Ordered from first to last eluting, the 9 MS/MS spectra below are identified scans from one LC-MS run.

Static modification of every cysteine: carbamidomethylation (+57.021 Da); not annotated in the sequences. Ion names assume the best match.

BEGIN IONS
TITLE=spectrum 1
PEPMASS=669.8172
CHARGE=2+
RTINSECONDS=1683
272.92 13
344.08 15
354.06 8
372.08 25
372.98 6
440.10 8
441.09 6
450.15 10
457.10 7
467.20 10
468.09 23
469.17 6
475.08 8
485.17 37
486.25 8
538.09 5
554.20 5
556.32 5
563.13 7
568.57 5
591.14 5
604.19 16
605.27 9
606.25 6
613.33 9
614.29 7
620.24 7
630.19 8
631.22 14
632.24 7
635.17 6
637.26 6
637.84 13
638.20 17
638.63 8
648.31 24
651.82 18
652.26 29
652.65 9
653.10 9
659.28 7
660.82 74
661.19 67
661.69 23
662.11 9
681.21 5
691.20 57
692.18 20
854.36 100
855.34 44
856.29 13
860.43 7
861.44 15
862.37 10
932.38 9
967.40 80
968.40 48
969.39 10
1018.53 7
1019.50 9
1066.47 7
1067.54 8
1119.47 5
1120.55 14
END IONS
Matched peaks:
  854.36 y7
  967.40 y8
  660.82 parent-H2O²⁺
  691.20 y6
  968.40 y8 13C
  855.34 y7 13C
  485.17 b5
  372.08 b4
  648.31 b6
  468.09 b5-NH3
  692.18 y6 13C
  604.19 y5
  344.08 a4 or y3-NH3
  631.22 b6-NH3
  272.92 b3
  467.20 b5-H2O
  605.27 y5 13C
  354.06 b4-H2O
  630.19 b6-H2O
  486.25 b5 13C
  475.08 y4
  620.24 a6
  632.24 b6-NH3 13C
  1066.47 y9
  469.17 b5-NH3 13C
  372.98 b4 13C
Peptide: TGNVLYSENADR
Confidence: confident, 99%
Modifications: none | Calculated monoisotopic mass: 1337.6212 Da | Error: -1.0 ppm | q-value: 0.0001 | Observed mass: 1337.620 Da | Order not shown by the fragments: T1-N3, N9-R12

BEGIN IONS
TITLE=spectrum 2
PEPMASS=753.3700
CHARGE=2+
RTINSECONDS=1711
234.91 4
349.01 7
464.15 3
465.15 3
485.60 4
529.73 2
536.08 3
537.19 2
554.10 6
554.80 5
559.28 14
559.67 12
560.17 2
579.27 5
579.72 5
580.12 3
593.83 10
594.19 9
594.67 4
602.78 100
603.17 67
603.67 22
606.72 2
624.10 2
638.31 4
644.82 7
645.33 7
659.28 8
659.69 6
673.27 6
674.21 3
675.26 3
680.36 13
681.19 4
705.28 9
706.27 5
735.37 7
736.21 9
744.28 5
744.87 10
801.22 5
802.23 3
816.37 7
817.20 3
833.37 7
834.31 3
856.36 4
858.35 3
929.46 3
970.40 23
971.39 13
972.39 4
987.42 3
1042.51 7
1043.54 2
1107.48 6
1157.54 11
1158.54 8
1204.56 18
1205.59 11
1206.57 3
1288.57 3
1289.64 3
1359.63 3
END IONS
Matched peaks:
  602.78 y11²⁺
  970.40 y9
  1204.56 y11
  559.28 y5-H2O
  680.36 b13²⁺
  971.39 y9 13C
  1157.54 b11
  1205.59 y11 13C
  593.83 y11-H2O²⁺
  705.28 y7
  1158.54 b11 13C
  659.28 y12²⁺
  645.33 a6
  1042.51 b10
  816.37 y8-NH3
  833.37 y8
  349.01 y3
  1107.48 y10
  673.27 b6
  744.28 parent-H2O²⁺
  801.22 b7
  706.27 y7 13C
  817.20 y8-NH3 13C
  1359.63 b13
  536.08 b5
  929.46 b9
  674.21 b6 13C
  802.23 b7 13C
  834.31 y8 13C
  1288.57 b12
  464.15 y4
  858.35 b8
  1043.54 b10 13C
Peptide: GMIPHHQGAIDMAK
Confidence: confident, 99%
Modifications: none | Calculated monoisotopic mass: 1504.7279 Da | Error: -1.6 ppm | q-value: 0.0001 | Observed mass: 1504.725 Da | Order not shown by the fragments: G1-M2

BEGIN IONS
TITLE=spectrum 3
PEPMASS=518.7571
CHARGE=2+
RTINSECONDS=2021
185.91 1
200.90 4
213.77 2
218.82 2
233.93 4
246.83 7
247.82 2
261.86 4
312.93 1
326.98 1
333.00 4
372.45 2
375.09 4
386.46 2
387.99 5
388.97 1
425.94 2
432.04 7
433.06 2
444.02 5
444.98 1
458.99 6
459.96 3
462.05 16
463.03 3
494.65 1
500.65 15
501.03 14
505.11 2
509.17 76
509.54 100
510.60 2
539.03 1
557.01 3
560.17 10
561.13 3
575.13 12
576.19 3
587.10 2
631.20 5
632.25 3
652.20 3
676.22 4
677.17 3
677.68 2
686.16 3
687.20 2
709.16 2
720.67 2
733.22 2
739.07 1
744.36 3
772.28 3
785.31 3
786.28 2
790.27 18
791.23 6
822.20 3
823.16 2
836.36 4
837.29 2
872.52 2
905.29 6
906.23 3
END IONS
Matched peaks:
  509.54 parent-H2O²⁺
  790.27 y8
  462.05 y4
  575.13 b6 or y5
  246.83 b2
  905.29 y9
  791.23 y8 13C
  676.22 y6
  261.86 y2
  375.09 y3
  333.00 a4
  906.23 y9 13C
  772.28 y8-H2O
  463.03 y4 13C
  557.01 b6-H2O
  733.22 y7
Peptide: MDGGTLSISR
Confidence: confident, 99%
Modifications: none | Calculated monoisotopic mass: 1035.5019 Da | Error: -2.2 ppm | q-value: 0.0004 | Observed mass: 1035.500 Da | Order not shown by the fragments: T5-L6, S9-R10

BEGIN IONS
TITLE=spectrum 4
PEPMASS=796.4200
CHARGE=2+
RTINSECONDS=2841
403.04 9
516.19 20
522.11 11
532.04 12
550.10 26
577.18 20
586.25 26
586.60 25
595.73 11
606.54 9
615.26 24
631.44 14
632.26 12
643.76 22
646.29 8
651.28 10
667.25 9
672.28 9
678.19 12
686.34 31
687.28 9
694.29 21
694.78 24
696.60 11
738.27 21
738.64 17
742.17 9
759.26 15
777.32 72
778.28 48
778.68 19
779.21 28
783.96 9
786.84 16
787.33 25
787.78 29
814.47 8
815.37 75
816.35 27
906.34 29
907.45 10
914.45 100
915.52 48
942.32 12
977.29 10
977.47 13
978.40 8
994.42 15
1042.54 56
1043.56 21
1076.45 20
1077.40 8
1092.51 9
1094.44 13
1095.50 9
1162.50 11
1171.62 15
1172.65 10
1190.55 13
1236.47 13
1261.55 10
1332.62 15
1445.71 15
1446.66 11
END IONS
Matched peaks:
  914.45 y9
  815.37 y8
  777.32 b7
  1042.54 y10
  915.52 y9 13C
  686.34 y7
  906.34 b8
  816.35 y8 13C
  550.10 b5
  586.25 y11²⁺
  787.33 parent-H2O²⁺
  615.26 y6
  643.76 y12²⁺
  1043.56 y10 13C
  694.29 y13²⁺
  1076.45 b10
  516.19 y5
  1445.71 b14
  759.26 b7-H2O
  1171.62 y11
  1332.62 b13
  1190.55 b11
  977.47 b9
  678.19 b6
  532.04 b5-H2O
  1162.50 a11
  522.11 a5
  1446.66 b14 13C
  1172.65 y11 13C
  1261.55 b12
  907.45 b8 13C
  687.28 y7 13C
  403.04 b4-H2O
  978.40 b9 13C
  1077.40 b10 13C
Peptide: GFTDEKVEAVNAALK
Confidence: confident, 99%
Modifications: none | Calculated monoisotopic mass: 1590.8253 Da | Error: +0.1 ppm | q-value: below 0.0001 | Observed mass: 1590.825 Da | Order not shown by the fragments: G1-F2

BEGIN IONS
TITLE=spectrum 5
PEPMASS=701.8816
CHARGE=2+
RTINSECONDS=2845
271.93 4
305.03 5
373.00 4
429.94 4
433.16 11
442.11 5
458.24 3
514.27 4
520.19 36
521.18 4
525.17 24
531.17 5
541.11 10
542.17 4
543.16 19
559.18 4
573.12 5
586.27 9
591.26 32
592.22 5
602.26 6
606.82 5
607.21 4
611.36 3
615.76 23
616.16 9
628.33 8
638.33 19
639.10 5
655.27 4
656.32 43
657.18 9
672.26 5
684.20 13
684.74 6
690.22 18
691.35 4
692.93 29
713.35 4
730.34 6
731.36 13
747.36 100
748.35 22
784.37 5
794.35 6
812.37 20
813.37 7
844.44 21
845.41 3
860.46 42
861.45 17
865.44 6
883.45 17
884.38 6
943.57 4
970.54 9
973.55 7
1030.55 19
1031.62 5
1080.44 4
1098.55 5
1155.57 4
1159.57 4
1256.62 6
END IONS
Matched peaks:
  747.36 y8
  656.32 b7
  860.46 y9
  520.19 y5
  591.26 y6
  692.93 parent-H2O²⁺
  525.17 b6-H2O
  615.76 y13²⁺
  748.35 y8 13C
  812.37 b9
  638.33 b7-H2O
  1030.55 y11
  543.16 b6
  690.22 y7
  883.45 b10
  861.45 y9 13C
  433.16 y4
  970.54 b11
  657.18 b7 13C
  628.33 a7
  813.37 b9 13C
  973.55 y10
  884.38 b10 13C
  1256.62 b14
  794.35 b9-H2O
  865.44 b10-H2O
  730.34 y8-NH3
  784.37 a9
  1098.55 b12
  592.22 y6 13C
  672.26 y7-H2O
  1031.62 y11 13C
  305.03 y3
  1080.44 b12-H2O
  713.35 b8
  521.18 y5 13C
  691.35 y7 13C
  1159.57 y12
  373.00 b4
  1155.57 b13
Peptide: TAAEGLIGVASQGTK
Confidence: confident, 99%
Modifications: none | Calculated monoisotopic mass: 1401.7464 Da | Error: +1.6 ppm | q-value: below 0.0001 | Observed mass: 1401.749 Da | Order not shown by the fragments: T1-A2

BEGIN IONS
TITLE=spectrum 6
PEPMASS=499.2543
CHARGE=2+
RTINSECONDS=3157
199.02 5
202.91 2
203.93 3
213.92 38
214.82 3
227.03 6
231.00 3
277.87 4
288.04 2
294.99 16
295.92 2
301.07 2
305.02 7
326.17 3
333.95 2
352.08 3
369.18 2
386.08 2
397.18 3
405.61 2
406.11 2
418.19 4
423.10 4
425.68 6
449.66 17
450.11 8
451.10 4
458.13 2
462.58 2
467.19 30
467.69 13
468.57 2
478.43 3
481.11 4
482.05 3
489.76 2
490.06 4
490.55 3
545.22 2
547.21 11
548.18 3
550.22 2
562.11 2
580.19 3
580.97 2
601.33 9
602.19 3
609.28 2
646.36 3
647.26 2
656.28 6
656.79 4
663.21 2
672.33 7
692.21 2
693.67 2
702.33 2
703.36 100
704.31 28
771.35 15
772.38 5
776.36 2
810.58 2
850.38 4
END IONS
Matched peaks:
  703.36 y7
  704.31 y7 13C
  294.99 b2
  547.21 y5
  305.02 y3
  425.68 y8²⁺
  850.38 y8
  451.10 b4
  423.10 a4
  418.19 y4
  646.36 y6
  580.19 b5
  203.93 y2
  548.18 y5 13C
  352.08 b3
  333.95 b3-H2O
Peptide: FM[Oxidation]GVEITGK
Confidence: confident, 99%
Modifications: oxidation on M2 | Calculated monoisotopic mass: 996.4950 Da | Error: -1.0 ppm | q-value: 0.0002 | Observed mass: 996.494 Da | Order not shown by the fragments: G8-K9

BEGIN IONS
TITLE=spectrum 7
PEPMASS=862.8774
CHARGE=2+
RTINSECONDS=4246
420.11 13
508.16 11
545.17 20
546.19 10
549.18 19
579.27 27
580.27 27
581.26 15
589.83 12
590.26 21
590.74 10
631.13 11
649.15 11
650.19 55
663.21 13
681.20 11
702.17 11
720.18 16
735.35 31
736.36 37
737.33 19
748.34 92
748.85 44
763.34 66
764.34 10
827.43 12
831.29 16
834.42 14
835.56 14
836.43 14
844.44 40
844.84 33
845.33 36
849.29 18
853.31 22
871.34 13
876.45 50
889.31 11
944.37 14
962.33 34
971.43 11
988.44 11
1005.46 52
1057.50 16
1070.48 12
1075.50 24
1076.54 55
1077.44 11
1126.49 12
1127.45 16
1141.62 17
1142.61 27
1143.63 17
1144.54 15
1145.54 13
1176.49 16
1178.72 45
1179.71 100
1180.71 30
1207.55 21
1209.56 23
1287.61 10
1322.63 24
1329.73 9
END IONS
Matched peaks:
  763.34 y7
  650.19 y6
  1076.54 y10
  1005.46 y9
  876.45 y8
  962.33 b9
  1075.50 b10
  1322.63 y12
  1207.55 y11
  549.18 y5
  849.29 b8
  720.18 b7
  831.29 b8-H2O
  1057.50 b10-H2O
  1176.49 b11
  944.37 b9-H2O
  420.11 y4
  988.44 y9-NH3
  1077.44 y10 13C
  631.13 b6-H2O
  649.15 b6
  702.17 b7-H2O
  764.34 y7 13C
Peptide: SADEDMAEILTEESGK
Confidence: confident, 99%
Modifications: none | Calculated monoisotopic mass: 1723.7458 Da | Error: -3.2 ppm | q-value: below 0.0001 | Observed mass: 1723.740 Da | Order not shown by the fragments: S1-E4, E13-K16

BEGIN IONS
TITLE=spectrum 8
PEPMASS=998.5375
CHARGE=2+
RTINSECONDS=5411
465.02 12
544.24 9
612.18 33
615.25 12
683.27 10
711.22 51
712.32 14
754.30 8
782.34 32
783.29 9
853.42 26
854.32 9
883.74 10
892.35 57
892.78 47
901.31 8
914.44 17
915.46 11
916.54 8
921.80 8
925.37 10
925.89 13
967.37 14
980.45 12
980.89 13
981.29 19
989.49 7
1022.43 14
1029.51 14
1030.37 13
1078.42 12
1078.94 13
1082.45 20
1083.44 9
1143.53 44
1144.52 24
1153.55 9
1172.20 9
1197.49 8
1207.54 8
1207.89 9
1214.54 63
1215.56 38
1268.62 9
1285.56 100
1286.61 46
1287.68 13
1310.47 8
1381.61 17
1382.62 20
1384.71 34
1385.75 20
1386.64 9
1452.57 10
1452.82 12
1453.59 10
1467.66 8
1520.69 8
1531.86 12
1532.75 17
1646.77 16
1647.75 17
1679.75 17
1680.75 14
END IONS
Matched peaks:
  1285.56 y12
  1214.54 y11
  892.35 y16²⁺
  711.22 b6
  1286.61 y12 13C
  1143.53 y10
  1215.56 y11 13C
  1384.71 y13
  612.18 b5
  782.34 b7
  853.42 b8
  1144.52 y10 13C
  1385.75 y13 13C
  1082.45 b10
  1381.61 b12
  1647.75 y15 13C
  914.44 y8
  1679.75 b15
  1646.77 y15
  1029.51 y9
  1680.75 b15 13C
  712.32 b6 13C
  967.37 b9
  1531.86 y14
  465.02 b4
  615.25 y6
  915.46 y8 13C
  1452.57 b13
  683.27 a6
  925.37 b17²⁺
  854.32 b8 13C
  1083.44 b10 13C
  544.24 y5
  783.29 b7 13C
  1268.62 b11 or y12-NH3
  754.30 a7
  1197.49 y11-NH3
  989.49 parent-H2O²⁺
Peptide: VIHDFVAANDWIANLAVK
Confidence: confident, 99%
Modifications: none | Calculated monoisotopic mass: 1995.0578 Da | Error: +1.3 ppm | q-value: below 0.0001 | Observed mass: 1995.060 Da | Order not shown by the fragments: V1-I2, W11-I12, N14-L15, A16-V17

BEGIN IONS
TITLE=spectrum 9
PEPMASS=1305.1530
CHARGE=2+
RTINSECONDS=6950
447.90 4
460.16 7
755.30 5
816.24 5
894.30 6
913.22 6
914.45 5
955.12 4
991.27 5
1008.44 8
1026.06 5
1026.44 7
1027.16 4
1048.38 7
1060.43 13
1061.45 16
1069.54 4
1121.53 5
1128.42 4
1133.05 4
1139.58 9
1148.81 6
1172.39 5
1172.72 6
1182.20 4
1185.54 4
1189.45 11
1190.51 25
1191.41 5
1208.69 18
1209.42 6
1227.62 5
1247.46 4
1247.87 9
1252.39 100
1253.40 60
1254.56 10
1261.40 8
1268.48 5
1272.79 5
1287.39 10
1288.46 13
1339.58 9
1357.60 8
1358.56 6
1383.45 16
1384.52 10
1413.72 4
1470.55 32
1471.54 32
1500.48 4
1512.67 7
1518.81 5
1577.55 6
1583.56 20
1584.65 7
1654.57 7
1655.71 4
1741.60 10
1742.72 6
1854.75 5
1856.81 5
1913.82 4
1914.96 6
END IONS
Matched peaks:
  1252.39 y10
  1253.40 y10 13C
  1470.55 y12
  1471.54 y12 13C
  1583.56 y13
  1208.69 b12-H2O
  1383.45 y11
  1741.60 y15
  1384.52 y11 13C
  1339.58 b13-H2O
  1139.58 b11
  1008.44 b10-H2O
  1357.60 b13
  1654.57 y14
  1584.65 y13 13C
  1742.72 y15 13C
  913.22 y7
  1358.56 b13 13C
  1121.53 b11-H2O
  1856.81 b17
  755.30 b7
  1854.75 y16
  1655.71 y14 13C
Peptide: LNIDTVVLSAISMPEICESFSQR
Confidence: confident, 99%
Modifications: only the fixed ones | Calculated monoisotopic mass: 2608.2877 Da | Error: +1.4 ppm | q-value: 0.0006 | Observed mass: 2608.291 Da | Order not shown by the fragments: L1-V7, P14-I16, E18-R23

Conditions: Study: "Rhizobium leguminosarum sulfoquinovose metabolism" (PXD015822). Sample species: Rhizobium cf. leguminosarum. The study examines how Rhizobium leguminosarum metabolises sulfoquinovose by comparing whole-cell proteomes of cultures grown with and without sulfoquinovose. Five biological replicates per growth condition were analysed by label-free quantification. Whole-cell lysates in SDS buffer, acetone precipitation, urea/thiourea resuspension, TCEP reduction, chloroacetamide alkylation, overnight trypsin digestion, C18 StageTip cleanup; label-free DDA on LTQ Orbitrap Elite. Proteolysis was carried out with trypsin. Acquisition: CID on LTQ Orbitrap Elite. Fragment m/z values are accurate only to about 0.5.